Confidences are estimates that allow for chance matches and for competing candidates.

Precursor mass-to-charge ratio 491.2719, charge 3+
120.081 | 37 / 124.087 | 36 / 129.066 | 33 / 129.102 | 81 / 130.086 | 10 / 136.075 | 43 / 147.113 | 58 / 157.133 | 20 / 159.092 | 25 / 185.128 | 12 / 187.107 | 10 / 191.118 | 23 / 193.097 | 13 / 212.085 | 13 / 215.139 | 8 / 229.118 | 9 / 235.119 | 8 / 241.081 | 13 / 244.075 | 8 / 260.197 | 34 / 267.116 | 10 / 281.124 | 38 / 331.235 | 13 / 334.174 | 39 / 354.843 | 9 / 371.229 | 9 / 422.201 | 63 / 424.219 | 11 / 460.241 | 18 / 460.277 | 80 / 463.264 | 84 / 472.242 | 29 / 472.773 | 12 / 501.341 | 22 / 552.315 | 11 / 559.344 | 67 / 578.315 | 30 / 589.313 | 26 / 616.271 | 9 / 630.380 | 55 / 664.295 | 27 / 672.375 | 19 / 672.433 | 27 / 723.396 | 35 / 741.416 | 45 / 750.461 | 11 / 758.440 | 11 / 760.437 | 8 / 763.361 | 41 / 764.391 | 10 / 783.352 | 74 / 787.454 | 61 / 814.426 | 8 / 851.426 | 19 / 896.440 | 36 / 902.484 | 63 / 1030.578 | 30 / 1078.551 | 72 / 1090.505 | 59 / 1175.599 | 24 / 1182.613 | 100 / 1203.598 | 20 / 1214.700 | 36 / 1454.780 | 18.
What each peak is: 147.113 [y1 +K]; 260.197 [y2 +L]; 331.235 [y3 +A]; 460.277 [y4 +E]; 559.344 [y5 +V]; 672.433 [y6 +L]; 787.454 [y7 +D]; 902.484 [y8 +N[Deamidated]]; 1030.578 [y9 +K]; 1214.700 [y11 +AL]; 672.375 [y12++ +E]; 129.102 [y1-H2O]; 130.086 [y1-NH3]; 241.081 [b2-NH3]; 424.219 [b4-H2O]; 552.315 [b5-H2O]; 334.174 [b6-H2O++]; 783.352 [b7-NH3]; 896.440 [b8-NH3]; 472.242 [internal LKN[Deamidated]D]
ID: QEALKN[Deamidated]DLVEALK [almost certain]
PTMs: deamidation on N6; Molecular formula: C64H110N16O23; Precursor error: +0.6 ppm; Intensity explained: 40%; Bonds covered: 11 of 12; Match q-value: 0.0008; Measured neutral mass: 1470.794 Da; Order not shown by the fragments: A3-L4

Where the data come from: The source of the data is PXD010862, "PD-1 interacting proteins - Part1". organism=Mus musculus. The sample: material: CD4+ effector T cells; extract: Strep-Tactin affinity purification of PD-1 complexes. The peptides result from digestion with trypsin. Analysis was carried out on Orbitrap Fusion Lumos. Fragments with a clear isotope pattern were recalculated as singly charged ions.